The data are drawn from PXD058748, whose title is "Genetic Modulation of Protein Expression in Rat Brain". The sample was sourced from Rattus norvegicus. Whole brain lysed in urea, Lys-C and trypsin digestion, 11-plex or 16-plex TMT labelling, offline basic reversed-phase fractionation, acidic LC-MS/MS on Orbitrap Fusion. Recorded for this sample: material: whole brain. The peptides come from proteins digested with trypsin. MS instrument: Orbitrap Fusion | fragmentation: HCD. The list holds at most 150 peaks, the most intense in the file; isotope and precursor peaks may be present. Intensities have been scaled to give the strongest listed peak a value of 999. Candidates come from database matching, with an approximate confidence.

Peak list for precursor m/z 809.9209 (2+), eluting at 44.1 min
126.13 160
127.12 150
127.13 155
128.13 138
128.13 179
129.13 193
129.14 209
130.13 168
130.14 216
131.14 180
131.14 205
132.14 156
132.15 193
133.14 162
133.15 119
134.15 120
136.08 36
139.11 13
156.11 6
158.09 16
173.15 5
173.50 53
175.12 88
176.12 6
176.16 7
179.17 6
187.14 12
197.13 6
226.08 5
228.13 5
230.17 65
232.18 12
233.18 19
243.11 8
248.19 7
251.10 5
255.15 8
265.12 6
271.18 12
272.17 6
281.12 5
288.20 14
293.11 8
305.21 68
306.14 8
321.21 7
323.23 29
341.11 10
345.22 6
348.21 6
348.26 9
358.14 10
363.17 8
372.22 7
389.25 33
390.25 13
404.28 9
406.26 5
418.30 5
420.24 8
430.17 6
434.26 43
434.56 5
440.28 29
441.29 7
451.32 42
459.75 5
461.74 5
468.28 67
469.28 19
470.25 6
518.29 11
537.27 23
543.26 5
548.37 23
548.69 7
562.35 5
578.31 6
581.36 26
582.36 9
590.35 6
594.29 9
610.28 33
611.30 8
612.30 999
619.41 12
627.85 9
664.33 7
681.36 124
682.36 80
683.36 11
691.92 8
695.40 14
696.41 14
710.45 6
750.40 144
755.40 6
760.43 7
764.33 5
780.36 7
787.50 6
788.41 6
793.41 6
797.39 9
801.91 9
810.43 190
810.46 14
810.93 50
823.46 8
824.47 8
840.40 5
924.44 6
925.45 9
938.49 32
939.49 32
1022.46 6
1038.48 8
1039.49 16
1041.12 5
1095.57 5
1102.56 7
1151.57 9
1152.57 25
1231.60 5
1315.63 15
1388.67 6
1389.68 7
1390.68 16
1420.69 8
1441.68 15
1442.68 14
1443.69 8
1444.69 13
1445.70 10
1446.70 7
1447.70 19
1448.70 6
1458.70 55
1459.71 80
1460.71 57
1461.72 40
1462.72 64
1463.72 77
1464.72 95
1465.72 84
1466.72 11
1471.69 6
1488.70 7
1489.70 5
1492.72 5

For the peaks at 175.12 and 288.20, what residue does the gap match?
The gap amounts to 113.08; the matching residue is leucine or isoleucine (L/I) at residue mass 113.08.

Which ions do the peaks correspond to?
y1 +R at 175.12, y2 +L at 288.20, y3 +T at 389.25, y4 +E at 518.29, y5 +Y at 681.36, y7 +QD at 924.44, y8 +N at 1038.48, y9 +L at 1151.57, b1 +(tmtpro)-Y at 468.28, b2 +L at 581.36, b3 +N at 695.40, b4 +Q at 823.46, b5 +D at 938.49, y1-NH3 at 158.09, y2-NH3 at 271.18, y3-NH3 at 372.22, y5-NH3 at 664.33, a1 at 440.28, Y immonium at 136.08, tag ion at 305.21, tag reporter at 126.13, tag reporter at 127.12, tag reporter at 127.13, tag reporter at 128.13, tag reporter at 128.13, tag reporter at 129.13, tag reporter at 129.14, tag reporter at 130.13, tag reporter at 130.14, tag reporter at 131.14, tag reporter at 131.14, tag reporter at 132.14, tag reporter at 132.15, tag reporter at 133.14, tag reporter at 133.15, tag reporter at 134.15, y1 isotope at 176.12, y3 isotope at 390.25, a1 isotope at 441.29, b1 isotope at 469.28, b2 isotope at 582.36, y5 isotope at 682.36, y5 2nd isotope at 683.36, b5 isotope at 939.49

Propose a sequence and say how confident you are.
1. (tmtpro)-YLNQDYETLR, almost certain, 99%